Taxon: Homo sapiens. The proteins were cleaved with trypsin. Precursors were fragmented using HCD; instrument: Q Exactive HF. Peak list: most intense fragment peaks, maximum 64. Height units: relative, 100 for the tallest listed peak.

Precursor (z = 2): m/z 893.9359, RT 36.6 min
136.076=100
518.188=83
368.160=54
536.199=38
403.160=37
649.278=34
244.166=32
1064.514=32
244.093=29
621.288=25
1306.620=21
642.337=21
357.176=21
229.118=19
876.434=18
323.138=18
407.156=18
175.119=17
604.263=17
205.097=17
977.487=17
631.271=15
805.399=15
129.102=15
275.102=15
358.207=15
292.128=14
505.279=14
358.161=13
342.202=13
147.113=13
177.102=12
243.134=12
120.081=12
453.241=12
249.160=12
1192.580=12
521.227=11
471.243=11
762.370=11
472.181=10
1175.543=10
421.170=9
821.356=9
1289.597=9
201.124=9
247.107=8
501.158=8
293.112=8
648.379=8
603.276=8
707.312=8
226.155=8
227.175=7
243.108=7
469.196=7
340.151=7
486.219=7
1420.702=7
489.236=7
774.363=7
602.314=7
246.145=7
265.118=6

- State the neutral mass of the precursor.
  1785.857 Da, where the mass equals 2 times (m/z − 1.00728).

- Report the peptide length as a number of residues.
  It contains 15 residues.

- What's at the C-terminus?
  Residue: lysine (K).

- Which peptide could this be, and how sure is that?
  GFYLNQSTAYHFNPK
Chance of being right: 99%

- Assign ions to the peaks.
  120.081 imm F
129.102 y1-H2O
136.076 imm Y
147.113 y1
177.102 a2
205.097 b2
226.155 y2-H2O
244.166 y2
358.207 y3
368.160 b3
505.279 y4
642.337 y5
805.399 y6
876.434 y7
977.487 y8
1064.514 y9
1175.543 y10-NH3
1192.580 y10
1289.597 y11-NH3
1306.620 y11

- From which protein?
  Clustered mitochondria protein homolog (CLUH, O75153), residues 257 to 271.

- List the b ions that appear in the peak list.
  b2 and b3.

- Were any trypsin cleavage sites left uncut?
  No missed cleavages.